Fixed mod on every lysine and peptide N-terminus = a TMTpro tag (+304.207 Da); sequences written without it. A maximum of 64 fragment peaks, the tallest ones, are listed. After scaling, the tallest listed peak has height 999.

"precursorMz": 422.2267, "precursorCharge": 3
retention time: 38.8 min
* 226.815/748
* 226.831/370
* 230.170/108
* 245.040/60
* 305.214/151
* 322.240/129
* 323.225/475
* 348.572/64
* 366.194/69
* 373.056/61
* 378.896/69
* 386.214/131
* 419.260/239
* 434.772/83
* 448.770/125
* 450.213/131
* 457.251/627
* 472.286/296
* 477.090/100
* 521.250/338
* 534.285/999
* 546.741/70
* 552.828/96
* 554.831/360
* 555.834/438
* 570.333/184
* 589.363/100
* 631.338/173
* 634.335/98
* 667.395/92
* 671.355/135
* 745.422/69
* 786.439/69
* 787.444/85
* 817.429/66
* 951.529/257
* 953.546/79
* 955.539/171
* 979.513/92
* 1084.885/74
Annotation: 450.213: y3 +M(+15.99)QR | 521.250: y4 +A | 634.335: y5 +L | 366.194: y6++ +P | 419.260: b1 +N | 534.285: b2 +D | 631.338: b3 +P | 386.214: y3-CH4SO | 457.251: y4-CH4SO | 570.333: y5-CH4SO | 305.214: intact tag
Call: NDPLAM(+15.99)QR (confidence 0.98)
Modified residues: oxidation on M6
Formula: C46[13C]7H90N14[15N]2O17S
Calculated mass: 1263.6566 Da
Mass error: +1.3 ppm
Share of listed intensity explained: 39%
Bonds covered: 5 of 7
Observed mass: 1263.658 Da

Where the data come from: The protease here was trypsin. Instrument of acquisition: Orbitrap Fusion Lumos.